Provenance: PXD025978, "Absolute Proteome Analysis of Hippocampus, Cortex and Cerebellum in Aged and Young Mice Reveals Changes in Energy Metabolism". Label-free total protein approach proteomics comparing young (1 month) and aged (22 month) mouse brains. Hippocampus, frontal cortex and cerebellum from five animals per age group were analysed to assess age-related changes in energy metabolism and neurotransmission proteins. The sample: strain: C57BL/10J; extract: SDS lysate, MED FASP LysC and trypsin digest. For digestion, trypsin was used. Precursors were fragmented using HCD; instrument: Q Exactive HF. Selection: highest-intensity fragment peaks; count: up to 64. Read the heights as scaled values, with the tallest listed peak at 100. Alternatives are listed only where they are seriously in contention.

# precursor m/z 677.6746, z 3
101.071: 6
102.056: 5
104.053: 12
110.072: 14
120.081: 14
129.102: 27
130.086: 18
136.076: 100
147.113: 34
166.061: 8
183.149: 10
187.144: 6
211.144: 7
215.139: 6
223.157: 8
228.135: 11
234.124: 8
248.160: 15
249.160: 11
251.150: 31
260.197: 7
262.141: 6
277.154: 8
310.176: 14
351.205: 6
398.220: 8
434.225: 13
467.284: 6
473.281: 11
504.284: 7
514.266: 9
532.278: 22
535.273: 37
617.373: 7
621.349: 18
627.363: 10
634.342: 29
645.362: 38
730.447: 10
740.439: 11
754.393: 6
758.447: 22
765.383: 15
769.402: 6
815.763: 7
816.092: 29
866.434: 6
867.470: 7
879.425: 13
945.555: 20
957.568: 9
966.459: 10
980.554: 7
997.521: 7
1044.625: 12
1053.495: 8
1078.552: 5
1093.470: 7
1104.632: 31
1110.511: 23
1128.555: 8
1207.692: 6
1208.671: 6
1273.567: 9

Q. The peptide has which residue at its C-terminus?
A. The residue is lysine (K).

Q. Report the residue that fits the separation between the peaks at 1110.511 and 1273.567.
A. Gap of 163.056 observed, consistent with residue mass 163.063 for tyrosine (Y).

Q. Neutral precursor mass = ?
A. 2030.002 Da, where the mass equals 3 times (m/z − 1.00728).

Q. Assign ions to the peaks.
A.
y1+: 147.113
y2+: 248.160
y4+: 434.225
y5+: 535.273
y6+: 634.342
y7+: 765.383
y8+: 879.425
y9+: 966.459
y10+: 1053.495
y11+: 1110.511
y12+: 1273.567
b2+: 211.144
b5+: 532.278
b6+: 645.362
b7+: 758.447
y1-H2O+: 129.102
y1-NH3+: 130.086
b4-H2O+: 351.205
b5-H2O+: 514.266
b7-H2O+: 740.439
a2+: 183.149
a5+: 504.284
a7+: 730.447
internal YI-CO: 249.160
internal YI: 277.154
E immonium: 102.056
M immonium: 104.053
Y immonium: 136.076

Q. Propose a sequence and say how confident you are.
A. PLGTYILYGSSNMVTGETK
Match probability: 0.99

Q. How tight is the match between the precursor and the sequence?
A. That is an error of -0.5 ppm, since the calculated m/z is 677.6750.

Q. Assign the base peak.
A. It is Y immonium at m/z 136.076: the immonium ion of tyrosine.

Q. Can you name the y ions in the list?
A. y1, y2, y4, y5, y6, y7, y8, y9, y10, y11 and y12.

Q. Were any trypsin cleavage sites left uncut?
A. None were missed.